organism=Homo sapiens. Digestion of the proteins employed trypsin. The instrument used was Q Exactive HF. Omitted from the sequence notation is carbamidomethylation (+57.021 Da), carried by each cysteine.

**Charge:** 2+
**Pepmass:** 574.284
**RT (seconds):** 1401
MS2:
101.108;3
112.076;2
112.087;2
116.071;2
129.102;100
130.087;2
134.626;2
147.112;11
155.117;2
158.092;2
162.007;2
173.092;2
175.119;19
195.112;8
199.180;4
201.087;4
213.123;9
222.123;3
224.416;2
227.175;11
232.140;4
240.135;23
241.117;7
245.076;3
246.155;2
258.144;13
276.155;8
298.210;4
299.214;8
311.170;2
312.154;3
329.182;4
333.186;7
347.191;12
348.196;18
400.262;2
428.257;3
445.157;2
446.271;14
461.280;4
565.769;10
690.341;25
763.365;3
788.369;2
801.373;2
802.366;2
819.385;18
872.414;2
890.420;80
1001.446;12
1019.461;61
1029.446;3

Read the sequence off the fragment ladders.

The neutral mass is 1146.553 Da for the 2+ precursor at m/z 574.284.

For the y series, read from the C-terminus and start from water plus a proton (19.018):
y1 175.119: +156.101 = R
y2 246.155: +71.036 = A
y3 333.186: +87.031 = S
y4 446.271: +113.085 = L/I
y6 690.341: +244.070 = a gap, perhaps D + E, or M(+15.99) + P
y7 819.385: +129.044 = E
y8 890.420: +71.035 = A
y9 1019.461: +129.041 = E
Beyond the last y ion, up to the whole peptide (MH+): 128.10 = K

Take a proton (1.007) as the start and read the b series from the N-terminus:
b2 258.144: +257.137 = a gap, perhaps E + K, or R + T
b3 329.182: +71.038 = A

From these steps alone: KEAE<244.070>LSAR. I and L are not distinguished.

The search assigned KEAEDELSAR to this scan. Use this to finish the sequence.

- DE: calculated 244.070, observed 244.070
Its calculated mass is 1146.552 Da, and the precursor gives 1146.553.

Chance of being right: 99%
Fragment annotation:
m/z 101.108: a1
m/z 112.087: immonium R-NH3
m/z 158.092: y1-NH3
m/z 173.092: EA-CO internal
m/z 175.119: y1
m/z 201.087: EA internal
m/z 240.135: b2-H2O
m/z 241.117: b2-NH3
m/z 245.076: ED internal
m/z 246.155: y2
m/z 258.144: b2
m/z 311.170: b3-H2O
m/z 312.154: b3-NH3
m/z 329.182: b3
m/z 333.186: y3
m/z 428.257: y4-H2O
m/z 445.157: EAED internal
m/z 446.271: y4
m/z 565.769: parent-NH3^2+
m/z 690.341: y6
m/z 801.373: y7-H2O
m/z 819.385: y7
m/z 872.414: y8-H2O
m/z 890.420: y8
m/z 1001.446: y9-H2O
m/z 1019.461: y9